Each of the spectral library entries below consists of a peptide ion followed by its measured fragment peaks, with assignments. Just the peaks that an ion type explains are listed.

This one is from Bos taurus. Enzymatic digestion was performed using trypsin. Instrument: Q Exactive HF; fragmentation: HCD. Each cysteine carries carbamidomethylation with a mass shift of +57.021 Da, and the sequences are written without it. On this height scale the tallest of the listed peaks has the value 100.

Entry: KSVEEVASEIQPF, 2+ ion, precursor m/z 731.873
120.0810;13.1 immonium F,
166.0857;8.5 y1,
263.1390;100.0 y2,
373.1848;4.4 y3-H2O,
573.2870;5.6 b5,
672.3595;6.1 b6,
743.3853;7.0 b7,
941.4659;9.8 b9-H2O,
959.4659;22.6 b9,
1072.5511;15.9 b10,
1182.6027;4.6 b11-H2O,
1200.6115;11.5 b11
Match confidence: 0.99